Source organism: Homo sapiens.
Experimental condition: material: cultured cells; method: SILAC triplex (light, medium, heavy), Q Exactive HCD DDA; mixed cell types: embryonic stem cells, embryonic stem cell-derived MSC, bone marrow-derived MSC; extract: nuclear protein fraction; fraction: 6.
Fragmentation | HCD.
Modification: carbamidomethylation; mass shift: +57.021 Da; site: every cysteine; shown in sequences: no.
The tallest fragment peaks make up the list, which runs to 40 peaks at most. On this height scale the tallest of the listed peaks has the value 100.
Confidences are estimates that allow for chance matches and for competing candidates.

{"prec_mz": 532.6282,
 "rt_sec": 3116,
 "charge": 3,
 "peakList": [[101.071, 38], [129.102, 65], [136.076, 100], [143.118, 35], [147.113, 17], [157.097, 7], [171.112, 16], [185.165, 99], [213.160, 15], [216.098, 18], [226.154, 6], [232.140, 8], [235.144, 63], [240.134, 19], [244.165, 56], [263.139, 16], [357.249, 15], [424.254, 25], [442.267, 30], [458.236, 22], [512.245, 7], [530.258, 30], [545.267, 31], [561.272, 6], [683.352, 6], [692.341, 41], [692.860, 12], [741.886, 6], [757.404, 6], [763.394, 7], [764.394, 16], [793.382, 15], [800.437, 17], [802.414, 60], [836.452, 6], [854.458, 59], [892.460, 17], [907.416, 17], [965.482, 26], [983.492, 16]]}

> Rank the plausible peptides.
LVGSQKEPSEVPTPK [0.99]

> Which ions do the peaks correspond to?
mz,ion
147.113,y1 +K
244.165,y2 +P
442.267,y4 +PT
757.404,y7 +SEV
854.458,y8 +P
983.492,y9 +E
741.886,y14(2+)
213.160,b2 +LV
129.102,y1-H2O
226.154,y2-H2O
424.254,y4-H2O
836.452,y8-H2O
965.482,y9-H2O
683.352,y13-H2O(2+)
185.165,a2
101.071,Q immonium